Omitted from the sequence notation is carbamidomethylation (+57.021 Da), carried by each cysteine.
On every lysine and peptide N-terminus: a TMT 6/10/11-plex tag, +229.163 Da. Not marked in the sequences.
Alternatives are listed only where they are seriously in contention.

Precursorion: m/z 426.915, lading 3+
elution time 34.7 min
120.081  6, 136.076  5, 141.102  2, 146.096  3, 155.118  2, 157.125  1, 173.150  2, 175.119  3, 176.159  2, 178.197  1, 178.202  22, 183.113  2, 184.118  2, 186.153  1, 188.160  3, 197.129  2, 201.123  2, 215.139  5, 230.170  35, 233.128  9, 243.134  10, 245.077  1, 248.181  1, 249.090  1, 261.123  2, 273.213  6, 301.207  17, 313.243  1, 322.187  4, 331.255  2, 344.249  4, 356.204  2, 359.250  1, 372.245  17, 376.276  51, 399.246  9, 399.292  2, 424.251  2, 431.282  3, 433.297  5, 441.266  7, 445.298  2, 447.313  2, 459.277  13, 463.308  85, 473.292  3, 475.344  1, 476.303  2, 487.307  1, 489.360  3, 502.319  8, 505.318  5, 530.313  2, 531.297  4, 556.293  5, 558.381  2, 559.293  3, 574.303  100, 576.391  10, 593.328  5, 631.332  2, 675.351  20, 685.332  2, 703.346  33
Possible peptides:
1. AASDELSK, 0.99
Chemical formula: C49[13C]8H97N11[15N]2O19
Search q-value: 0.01
From protein: Vinculin (Vcl, Q64727)
Protein's organism: Mus musculus
Matched peaks:
- b4, 574.303
- y2, 463.308
- y1, 376.276
- whole tag, 230.170
- b5, 703.346
- a5, 675.351
- b2, 372.245
- b1, 301.207
- b3, 459.277
- internal EL, 243.134
- y3, 576.391
- b3-18, 441.266
- a1, 273.213
- internal EL-28, 215.139
- b4-18, 556.293
- a2, 344.249
- a3, 431.282
- y3-18, 558.381
- y2-18, 445.298
- internal LS-18, 183.113
- internal LS, 201.123
- b5-18, 685.332
- y1-17, 359.250
- internal DE, 245.077

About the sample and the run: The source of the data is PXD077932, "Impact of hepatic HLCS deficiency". The sample analysed here came from Mus musculus. Proteins were cut into peptides with trypsin. Peptides were fragmented with HCD and the spectra were recorded on Orbitrap Fusion Lumos.